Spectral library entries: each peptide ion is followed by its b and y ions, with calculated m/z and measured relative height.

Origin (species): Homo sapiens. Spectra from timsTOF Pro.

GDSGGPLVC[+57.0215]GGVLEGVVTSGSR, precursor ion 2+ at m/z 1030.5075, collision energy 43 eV
```text
m/z: 319.172 Int.: 52 <y3>
m/z: 406.204 Int.: 72 <y4>
m/z: 507.252 Int.: 62 <y5>
m/z: 584.267 Int.: 100 <b7>
m/z: 606.321 Int.: 72 <y6>
m/z: 683.336 Int.: 71 <b8>
m/z: 705.389 Int.: 53 <y7>
m/z: 762.410 Int.: 40 <y8>
m/z: 843.367 Int.: 40 <b9>
m/z: 891.453 Int.: 54 <y9>
m/z: 900.388 Int.: 38 <b10>
m/z: 1004.537 Int.: 41 <y10>
m/z: 1056.478 Int.: 39 <b12>
m/z: 1103.605 Int.: 23 <y11>
m/z: 1160.627 Int.: 5 <y12>
m/z: 1169.562 Int.: 20 <b13>
m/z: 1217.648 Int.: 18 <y13>
m/z: 1377.679 Int.: 23 <y14>
m/z: 1476.748 Int.: 45 <y15>
```

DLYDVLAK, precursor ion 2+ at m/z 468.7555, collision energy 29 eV
```text
m/z: 218.150 Int.: 59 <y2>
m/z: 331.234 Int.: 47 <y3>
m/z: 430.302 Int.: 21 <y4>
m/z: 545.329 Int.: 75 <y5>
m/z: 708.393 Int.: 100 <y6>
```

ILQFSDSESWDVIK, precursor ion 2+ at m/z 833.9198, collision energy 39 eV
```text
m/z: 227.175 Int.: 56 <b2>
m/z: 355.234 Int.: 65 <b3>
m/z: 359.265 Int.: 50 <y3>
m/z: 474.292 Int.: 44 <y4>
m/z: 502.302 Int.: 49 <b4>
m/z: 589.334 Int.: 100 <b5>
m/z: 660.372 Int.: 32 <y5>
m/z: 747.404 Int.: 44 <y6>
m/z: 876.446 Int.: 36 <y7>
m/z: 963.478 Int.: 6 <y8>
m/z: 1078.505 Int.: 28 <y9>
m/z: 1165.537 Int.: 46 <y10>
m/z: 1312.606 Int.: 20 <y11>
m/z: 1440.664 Int.: 13 <y12>
```

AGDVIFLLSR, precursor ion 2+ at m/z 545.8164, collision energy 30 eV
```text
m/z: 244.093 Int.: 58 <b3>
m/z: 343.161 Int.: 36 <b4>
m/z: 375.235 Int.: 32 <y3>
m/z: 488.319 Int.: 44 <y4>
m/z: 603.314 Int.: 32 <b6>
m/z: 635.388 Int.: 100 <y5>
m/z: 748.472 Int.: 53 <y6>
m/z: 847.540 Int.: 17 <y7>
m/z: 962.567 Int.: 41 <y8>
m/z: 1019.588 Int.: 51 <y9>
```

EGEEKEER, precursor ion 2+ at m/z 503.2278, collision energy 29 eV
```text
m/z: 304.162 Int.: 57 <y2>
m/z: 433.204 Int.: 38 <y3>
m/z: 561.299 Int.: 34 <y4>
m/z: 690.342 Int.: 100 <y5>
m/z: 819.384 Int.: 71 <y6>
```

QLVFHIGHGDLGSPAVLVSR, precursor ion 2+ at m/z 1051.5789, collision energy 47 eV
```text
m/z: 738.430 Int.: 50 <b6>
m/z: 741.462 Int.: 61 <y7>
m/z: 932.510 Int.: 78 <b8>
m/z: 998.599 Int.: 100 <y10>
m/z: 1170.648 Int.: 72 <y12>
m/z: 1364.728 Int.: 52 <y14>
m/z: 1477.812 Int.: 45 <y15>
```

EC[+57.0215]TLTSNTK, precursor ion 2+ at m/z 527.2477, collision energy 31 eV
```text
m/z: 248.160 Int.: 65 <y2>
m/z: 290.081 Int.: 65 <b2>
m/z: 362.203 Int.: 91 <y3>
m/z: 449.235 Int.: 100 <y4>
m/z: 550.283 Int.: 67 <y5>
m/z: 663.367 Int.: 63 <y6>
m/z: 764.415 Int.: 95 <y7>
m/z: 924.445 Int.: 44 <y8>
```

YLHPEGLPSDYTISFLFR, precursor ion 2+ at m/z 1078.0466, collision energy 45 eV
```text
m/z: 414.214 Int.: 100 <b3>
m/z: 582.340 Int.: 54 <y4>
m/z: 810.414 Int.: 7 <b7>
m/z: 1046.567 Int.: 54 <y8>
m/z: 1272.589 Int.: 38 <b11>
m/z: 1345.679 Int.: 7 <y11>
m/z: 1515.784 Int.: 36 <y13>
```